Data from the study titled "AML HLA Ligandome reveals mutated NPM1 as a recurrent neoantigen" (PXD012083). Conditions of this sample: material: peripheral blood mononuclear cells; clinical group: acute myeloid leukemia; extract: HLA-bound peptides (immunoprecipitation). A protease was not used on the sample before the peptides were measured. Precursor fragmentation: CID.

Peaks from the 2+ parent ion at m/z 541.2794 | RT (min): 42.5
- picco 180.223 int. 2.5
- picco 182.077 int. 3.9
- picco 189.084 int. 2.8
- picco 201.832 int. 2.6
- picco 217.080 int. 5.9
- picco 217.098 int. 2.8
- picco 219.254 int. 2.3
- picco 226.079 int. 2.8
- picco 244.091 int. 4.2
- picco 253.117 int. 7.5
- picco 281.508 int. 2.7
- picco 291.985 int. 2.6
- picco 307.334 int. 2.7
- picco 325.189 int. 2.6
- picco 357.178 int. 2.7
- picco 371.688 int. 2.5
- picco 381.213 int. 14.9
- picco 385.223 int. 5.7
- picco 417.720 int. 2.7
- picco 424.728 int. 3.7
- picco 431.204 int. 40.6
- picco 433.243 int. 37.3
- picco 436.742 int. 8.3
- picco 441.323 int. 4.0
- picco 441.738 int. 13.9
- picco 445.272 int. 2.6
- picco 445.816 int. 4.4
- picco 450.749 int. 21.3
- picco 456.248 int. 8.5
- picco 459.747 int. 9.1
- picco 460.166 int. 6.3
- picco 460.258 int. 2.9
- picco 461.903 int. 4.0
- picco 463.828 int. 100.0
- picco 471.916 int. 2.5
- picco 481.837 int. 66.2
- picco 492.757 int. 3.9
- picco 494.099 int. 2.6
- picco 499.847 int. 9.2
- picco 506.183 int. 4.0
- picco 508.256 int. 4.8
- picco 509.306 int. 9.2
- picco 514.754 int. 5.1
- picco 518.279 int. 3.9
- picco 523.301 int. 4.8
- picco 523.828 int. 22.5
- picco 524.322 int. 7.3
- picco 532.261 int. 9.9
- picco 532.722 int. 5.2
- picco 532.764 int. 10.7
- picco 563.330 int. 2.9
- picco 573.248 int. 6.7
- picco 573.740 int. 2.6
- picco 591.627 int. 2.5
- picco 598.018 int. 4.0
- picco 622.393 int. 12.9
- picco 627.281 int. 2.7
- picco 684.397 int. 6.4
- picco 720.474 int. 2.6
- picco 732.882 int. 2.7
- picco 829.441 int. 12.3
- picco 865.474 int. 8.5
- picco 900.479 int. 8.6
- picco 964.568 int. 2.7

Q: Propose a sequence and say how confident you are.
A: SENELKKAY - 99%

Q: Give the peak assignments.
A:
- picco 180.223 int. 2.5 [unassigned]
- picco 182.077 int. 3.9 [unassigned]
- picco 189.084 int. 2.8 [a2]
- picco 201.832 int. 2.6 [unassigned]
- picco 217.080 int. 5.9 [b2]
- picco 217.098 int. 2.8 [unassigned]
- picco 219.254 int. 2.3 [unassigned]
- picco 226.079 int. 2.8 [unassigned]
- picco 244.091 int. 4.2 [unassigned]
- picco 253.117 int. 7.5 [y2]
- picco 281.508 int. 2.7 [unassigned]
- picco 291.985 int. 2.6 [unassigned]
- picco 307.334 int. 2.7 [unassigned]
- picco 325.189 int. 2.6 [unassigned]
- picco 357.178 int. 2.7 [internal-NEL]
- picco 371.688 int. 2.5 [unassigned]
- picco 381.213 int. 14.9 [y3]
- picco 385.223 int. 5.7 [unassigned]
- picco 417.720 int. 2.7 [unassigned]
- picco 424.728 int. 3.7 [y7-NH3^2]
- picco 431.204 int. 40.6 [unassigned]
- picco 433.243 int. 37.3 [y7^2]
- picco 436.742 int. 8.3 [unassigned]
- picco 441.323 int. 4.0 [unassigned]
- picco 441.738 int. 13.9 [b8-H2O^2]
- picco 445.272 int. 2.6 [unassigned]
- picco 445.816 int. 4.4 [unassigned]
- picco 450.749 int. 21.3 [b8^2]
- picco 456.248 int. 8.5 [unassigned]
- picco 459.747 int. 9.1 [unassigned]
- picco 460.166 int. 6.3 [b4]
- picco 460.258 int. 2.9 [unassigned]
- picco 461.903 int. 4.0 [unassigned]
- picco 463.828 int. 100.0 [unassigned]
- picco 471.916 int. 2.5 [unassigned]
- picco 481.837 int. 66.2 [unassigned]
- picco 492.757 int. 3.9 [unassigned]
- picco 494.099 int. 2.6 [unassigned]
- picco 499.847 int. 9.2 [unassigned]
- picco 506.183 int. 4.0 [unassigned]
- picco 508.256 int. 4.8 [unassigned]
- picco 509.306 int. 9.2 [y4]
- picco 514.754 int. 5.1 [unassigned]
- picco 518.279 int. 3.9 [unassigned]
- picco 523.301 int. 4.8 [unassigned]
- picco 523.828 int. 22.5 [unassigned]
- picco 524.322 int. 7.3 [unassigned]
- picco 532.261 int. 9.9 [unassigned]
- picco 532.722 int. 5.2 [unassigned]
- picco 532.764 int. 10.7 [prec-NH3^2]
- picco 563.330 int. 2.9 [unassigned]
- picco 573.248 int. 6.7 [b5]
- picco 573.740 int. 2.6 [unassigned]
- picco 591.627 int. 2.5 [unassigned]
- picco 598.018 int. 4.0 [unassigned]
- picco 622.393 int. 12.9 [y5]
- picco 627.281 int. 2.7 [unassigned]
- picco 684.397 int. 6.4 [unassigned]
- picco 720.474 int. 2.6 [unassigned]
- picco 732.882 int. 2.7 [unassigned]
- picco 829.441 int. 12.3 [b7]
- picco 865.474 int. 8.5 [y7]
- picco 900.479 int. 8.6 [b8]
- picco 964.568 int. 2.7 [unassigned]

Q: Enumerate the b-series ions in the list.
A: b2, b4, b5, b7 and b8.

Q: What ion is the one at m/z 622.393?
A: The peak at m/z 622.393 comes from y5, that is, the last 5 residues (LKKAY), charge 1+.

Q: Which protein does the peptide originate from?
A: DnaJ homolog subfamily A member 2 (DNAJA2, O60884), residues 20 to 28.